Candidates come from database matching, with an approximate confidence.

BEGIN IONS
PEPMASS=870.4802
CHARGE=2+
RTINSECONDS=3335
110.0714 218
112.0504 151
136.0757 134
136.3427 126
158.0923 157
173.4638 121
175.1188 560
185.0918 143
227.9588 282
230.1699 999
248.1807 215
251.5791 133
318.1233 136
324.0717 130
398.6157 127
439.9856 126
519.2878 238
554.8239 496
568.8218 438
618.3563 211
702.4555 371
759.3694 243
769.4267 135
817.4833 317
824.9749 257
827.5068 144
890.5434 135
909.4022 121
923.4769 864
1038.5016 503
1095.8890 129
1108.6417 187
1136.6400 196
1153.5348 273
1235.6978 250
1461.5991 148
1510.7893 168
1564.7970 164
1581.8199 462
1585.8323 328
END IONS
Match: [TMT6plex]-K[TMT6plex]DDYGVVLGC[Carbamidomethyl]R
Reliability: very high, 99%
Formula: C70[13C]8H128N18[15N]2O22S; Mass error: +1.0 ppm; Matched intensity: 55%; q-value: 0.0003; Neutral mass: 1738.946 Da; Residues whose order the peaks leave open: Y4-G5, L8-C10
Fragment annotation: {"Imm-Y": 136.0757, "y1-NH3": 158.0923, "y1": 175.1188, "tag ion": 230.1699, "y2-NH3": 318.1233, "b5 2+": 519.2878, "b6 2+": 568.8218, "b7 2+": 618.3563, "b2": 702.4555, "b3": 817.4833, "y8": 923.4769, "y9": 1038.5016, "a6": 1108.6417, "b6": 1136.6400, "y10": 1153.5348, "b7": 1235.6978}

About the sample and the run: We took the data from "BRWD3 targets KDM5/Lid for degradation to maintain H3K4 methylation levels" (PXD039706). Source species: Drosophila melanogaster. Conditions of this sample: material: embryos; time: 18-24 h after egg laying; extract: anti-HA immunoprecipitation; mixed conditions: BRWD3-HA IP and Oregon-R control IP, 3 replicates each. enzyme=trypsin. How were the spectra acquired? On Orbitrap Fusion, using HCD.